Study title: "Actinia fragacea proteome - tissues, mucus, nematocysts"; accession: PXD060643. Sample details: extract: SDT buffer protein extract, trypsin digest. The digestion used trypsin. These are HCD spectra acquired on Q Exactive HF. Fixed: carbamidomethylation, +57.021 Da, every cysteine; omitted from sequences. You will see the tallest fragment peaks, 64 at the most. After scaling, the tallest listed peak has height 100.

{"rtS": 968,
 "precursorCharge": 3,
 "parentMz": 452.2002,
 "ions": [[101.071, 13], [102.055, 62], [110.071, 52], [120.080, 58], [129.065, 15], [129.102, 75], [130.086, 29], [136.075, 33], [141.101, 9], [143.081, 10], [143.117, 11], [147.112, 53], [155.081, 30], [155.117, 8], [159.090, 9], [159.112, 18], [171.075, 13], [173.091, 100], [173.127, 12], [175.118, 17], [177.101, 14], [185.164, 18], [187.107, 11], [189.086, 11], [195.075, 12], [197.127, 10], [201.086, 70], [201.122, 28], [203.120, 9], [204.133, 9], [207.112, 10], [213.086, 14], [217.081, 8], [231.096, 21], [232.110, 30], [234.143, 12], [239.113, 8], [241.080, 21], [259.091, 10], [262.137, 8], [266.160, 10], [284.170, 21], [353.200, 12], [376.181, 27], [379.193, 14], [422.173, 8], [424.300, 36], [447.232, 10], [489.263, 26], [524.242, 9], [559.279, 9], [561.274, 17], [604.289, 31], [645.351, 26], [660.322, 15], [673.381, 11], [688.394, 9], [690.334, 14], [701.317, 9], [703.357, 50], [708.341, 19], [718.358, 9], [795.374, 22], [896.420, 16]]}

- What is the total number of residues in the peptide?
  The peptide is 11 residues long.

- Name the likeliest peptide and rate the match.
  AEEETSFNYHK
Chance of being right: 99%
Also possible: none in contention

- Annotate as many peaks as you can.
  - y1, 147.112
- y2, 284.170
- y3, 447.232
- y4, 561.274
- y5, 708.341
- y6, 795.374
- y7, 896.420
- b2, 201.086
- y1-H2O, 129.102
- y1-NH3, 130.086
- y2-H2O, 266.160
- a2, 173.091
- E immonium, 102.055
- H immonium, 110.071
- F immonium, 120.080
- Y immonium, 136.075

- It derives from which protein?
  Structural maintenance of chromosomes protein (LOC116286877, A0A6P8H0W8, Actinia tenebrosa), residues 178 to 188.

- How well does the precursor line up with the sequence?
  m/z calculated: 452.2018. Resulting error: -3.6 ppm.

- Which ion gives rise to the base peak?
  Ion a2 is the peak at m/z 173.091: the first 2 residues (AE), charge 1+, minus CO.